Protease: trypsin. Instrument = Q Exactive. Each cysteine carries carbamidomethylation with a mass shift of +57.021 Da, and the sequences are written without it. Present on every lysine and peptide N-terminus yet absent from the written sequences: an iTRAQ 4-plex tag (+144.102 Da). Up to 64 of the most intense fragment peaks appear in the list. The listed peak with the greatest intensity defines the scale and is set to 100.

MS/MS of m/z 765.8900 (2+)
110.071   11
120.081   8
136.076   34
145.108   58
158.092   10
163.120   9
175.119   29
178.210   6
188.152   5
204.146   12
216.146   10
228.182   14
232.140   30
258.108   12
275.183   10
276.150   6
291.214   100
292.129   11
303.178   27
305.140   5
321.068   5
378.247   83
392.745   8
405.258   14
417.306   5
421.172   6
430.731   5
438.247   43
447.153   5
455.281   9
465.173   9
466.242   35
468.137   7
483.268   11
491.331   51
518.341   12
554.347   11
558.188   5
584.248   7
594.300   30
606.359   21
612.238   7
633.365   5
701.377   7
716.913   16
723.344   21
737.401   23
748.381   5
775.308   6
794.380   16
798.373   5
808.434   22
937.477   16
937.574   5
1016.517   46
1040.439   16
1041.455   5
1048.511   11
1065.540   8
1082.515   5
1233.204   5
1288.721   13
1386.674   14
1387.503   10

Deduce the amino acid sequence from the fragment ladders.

The precursor's neutral mass is 1529.765 Da, given m/z 765.8900 and charge 2+.

y series from the C-terminal end, starting value H2O + H+ (19.018):
y1 291.214: +272.196 = K(+144.10)
y2 378.247: +87.033 = S
y3 491.331: +113.084 = L/I
y4 606.359: +115.028 = D
y5 737.401: +131.042 = M
y6 808.434: +71.033 = A
y7 937.477: +129.043 = E
y8 1065.540: +128.063 = Q
Remaining mass between the last y ion and MH+: 465.23 = a stretch of undetermined residues

Take a proton (1.007) as the start and read the b series from the N-terminus:
b1 232.140: +231.133 = S with the terminal +144.10
b2 303.178: +71.038 = A
b3 466.242: +163.064 = Y
b4 594.300: +128.058 = Q
b5 723.344: +129.044 = E
b6 794.380: +71.036 = A
b8 1040.439: +246.059 = perhaps D + M (order unknown)
From the last b ion to the whole peptide (MH+ - H2O): 472.32 = a stretch of undetermined residues

For the matched peptide, SAYQEAMDISK, the calculated mass is 1529.764 Da. The masses do not tell L from I, so that choice is not read from the ladders.

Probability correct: 99%
Peak annotations: [(136.076, "imm Y"), (145.108, "intact tag"), (204.146, "a(1)"), (232.140, "b(1)"), (258.108, "internal-QE"), (275.183, "a(2)"), (291.214, "y(1)"), (292.129, "internal-YQ"), (303.178, "b(2)"), (378.247, "y(2)"), (421.172, "internal-YQE"), (438.247, "a(3)"), (447.153, "internal-EAMD"), (466.242, "b(3)"), (491.331, "y(3)"), (594.300, "b(4)"), (606.359, "y(4)"), (723.344, "b(5)"), (737.401, "y(5)"), (794.380, "b(6)"), (808.434, "y(6)"), (937.477, "y(7)"), (1040.439, "b(8)"), (1048.511, "y(8)-NH3"), (1065.540, "y(8)")]